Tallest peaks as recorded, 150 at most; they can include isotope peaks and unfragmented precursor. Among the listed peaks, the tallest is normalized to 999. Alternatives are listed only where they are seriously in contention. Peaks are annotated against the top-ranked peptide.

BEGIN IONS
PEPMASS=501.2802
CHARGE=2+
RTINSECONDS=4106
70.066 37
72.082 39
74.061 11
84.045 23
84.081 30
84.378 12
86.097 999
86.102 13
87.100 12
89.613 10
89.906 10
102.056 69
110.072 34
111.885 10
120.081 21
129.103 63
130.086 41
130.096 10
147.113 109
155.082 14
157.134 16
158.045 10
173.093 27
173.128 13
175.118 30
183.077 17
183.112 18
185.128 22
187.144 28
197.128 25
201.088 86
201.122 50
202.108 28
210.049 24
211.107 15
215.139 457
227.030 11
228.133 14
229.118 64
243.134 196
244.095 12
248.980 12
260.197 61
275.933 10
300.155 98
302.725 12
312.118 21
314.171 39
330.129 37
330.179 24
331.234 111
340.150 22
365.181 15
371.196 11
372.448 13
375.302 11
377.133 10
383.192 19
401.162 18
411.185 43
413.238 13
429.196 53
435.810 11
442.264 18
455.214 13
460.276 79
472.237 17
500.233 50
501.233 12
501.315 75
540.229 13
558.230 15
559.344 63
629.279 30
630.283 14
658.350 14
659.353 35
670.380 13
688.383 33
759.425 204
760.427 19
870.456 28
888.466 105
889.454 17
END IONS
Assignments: 147.113 (y1), 260.197 (y2), 331.234 (y3), 460.276 (y4), 559.344 (y5), 688.383 (y6), 759.425 (y7), 888.466 (y8), 243.134 (b2), 314.171 (b3), 129.103 (y1-H2O), 130.086 (y1-NH3), 442.264 (y4-H2O), 670.380 (y6-H2O), 870.456 (y8-H2O), 215.139 (a2), 157.134 (internal AL-CO), 173.093 (internal EA-CO), 183.077 (internal EA-H2O), 185.128 (internal AL), 201.088 (internal EA), 201.122 (internal EV-CO), 211.107 (internal EV-H2O), 229.118 (internal EV), 300.155 (internal AEV), 312.118 (internal EAE-H2O), 330.129 (internal EAE), 413.238 (internal VEAL), 429.196 (internal EAEV), 72.082 (Imm-V), 84.045 (Imm-E-H2O), 84.081 (Imm-K-NH3), 86.097 (Imm-L/I), 102.056 (Imm-E), 87.100 (Imm-L/I+i), 760.427 (y7+i)
Assignment: IEAEVEALK
ID confidence: high, 99%
Other contenders: none in contention
Monoisotopic mass: 1000.5441 Da
Error: +1.8 ppm
Matched intensity: 78%
Bond coverage: 8 of 8
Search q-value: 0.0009
Organism: Caenorhabditis elegans

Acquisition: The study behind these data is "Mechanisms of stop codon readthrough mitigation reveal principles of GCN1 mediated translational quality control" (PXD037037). The study covers Caenorhabditis elegans and Homo sapiens. Digestion enzyme: trypsin. Spectra were recorded on Q Exactive HF using HCD fragmentation.